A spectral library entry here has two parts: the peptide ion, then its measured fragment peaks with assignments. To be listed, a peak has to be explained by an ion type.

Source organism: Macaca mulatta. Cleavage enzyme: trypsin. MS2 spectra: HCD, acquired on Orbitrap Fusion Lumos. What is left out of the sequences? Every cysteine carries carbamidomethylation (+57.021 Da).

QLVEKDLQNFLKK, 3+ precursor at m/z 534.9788
  (147.1125,21) y1
  (214.1548,19) a2
  (224.1394,7) b2-H2O
  (242.1497,7) b2
  (275.2075,11) y2
  (388.2918,8) y3
  (445.7762,10) y7++
  (528.9750,80) p-H2O+++
  (529.3074,100) p-NH3+++
  (567.3365,17) y9++
  (622.8531,10) y10-H2O++
  (631.8582,21) y10++
  (632.3626,22) y10++ iso1
  (649.4022,25) y5
  (681.3926,34) y11++
  (696.3560,22) b6-NH3
  (737.9351,7) y12++
  (760.4380,7) y6-NH3
  (777.4577,9) y6
  (809.4359,9) b7-NH3
  (1005.5693,11) y8
ID confidence: 99%